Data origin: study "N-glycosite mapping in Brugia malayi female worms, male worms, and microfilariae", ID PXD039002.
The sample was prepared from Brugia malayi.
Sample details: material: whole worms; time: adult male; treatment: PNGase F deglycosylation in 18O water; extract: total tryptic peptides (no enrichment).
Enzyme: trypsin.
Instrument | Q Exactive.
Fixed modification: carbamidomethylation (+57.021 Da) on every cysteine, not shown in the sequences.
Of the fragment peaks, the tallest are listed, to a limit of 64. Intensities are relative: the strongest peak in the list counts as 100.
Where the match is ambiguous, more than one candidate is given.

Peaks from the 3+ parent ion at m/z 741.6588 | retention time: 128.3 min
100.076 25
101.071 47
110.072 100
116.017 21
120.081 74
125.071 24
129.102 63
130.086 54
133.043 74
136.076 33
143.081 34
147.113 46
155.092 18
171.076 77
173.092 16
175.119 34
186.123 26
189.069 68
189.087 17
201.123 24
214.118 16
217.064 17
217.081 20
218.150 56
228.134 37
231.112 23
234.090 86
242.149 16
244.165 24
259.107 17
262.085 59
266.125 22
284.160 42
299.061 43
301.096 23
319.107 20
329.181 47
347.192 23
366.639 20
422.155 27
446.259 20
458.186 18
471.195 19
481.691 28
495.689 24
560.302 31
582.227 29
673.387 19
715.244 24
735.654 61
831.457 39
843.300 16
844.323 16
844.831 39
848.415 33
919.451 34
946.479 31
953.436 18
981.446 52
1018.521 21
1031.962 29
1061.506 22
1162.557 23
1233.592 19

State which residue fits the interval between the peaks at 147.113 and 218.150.
The distance between the peaks is 71.037, which fits the residue mass of alanine (A), 71.037.

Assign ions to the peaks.
147.113 = y1 +K, 218.150 = y2 +A, 347.192 = y3 +E, 446.259 = y4 +V, 560.302 = y5 +N, 673.387 = y6 +L, 831.457 = y8 +GT, 946.479 = y9 +D, 1061.506 = y10 +D, 1162.557 = y11 +T, 1233.592 = y12 +A, 981.446 = y19++, 1031.962 = y20++ +T, 262.085 = b2 +CT, 319.107 = b3 +G, 715.244 = b7, 843.300 = b8 +Q, 422.155 = b8++, 495.689 = b9++ +F, 129.102 = y1-H2O, 130.086 = y1-NH3, 201.123 = y2-NH3, 329.181 = y3-H2O, 301.096 = b3-H2O, 133.043 = a1, 234.090 = a2, 735.654 = precursor-H2O+++, 173.092 = internal AT, 186.123 = internal NV-CO, 189.087 = internal TD-CO, 214.118 = internal NV, 217.081 = internal TD, 228.134 = internal LN, 266.125 = internal HQ, 101.071 = imm. Q, 110.072 = imm. H, 120.081 = imm. F

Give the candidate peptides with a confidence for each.
CTGSGDHQFATDDGTLNVEAK, probability 99%

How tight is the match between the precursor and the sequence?
Since the calculated m/z is 741.6588, the error works out to 0.0 ppm.

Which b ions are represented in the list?
b2, b3, b7, b8 and b9.

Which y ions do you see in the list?
y1, y2, y3, y4, y5, y6, y8, y9, y10, y11, y12, y19 and y20.

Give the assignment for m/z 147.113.
m/z 147.113 = y1; the last residue (K), charge 1+.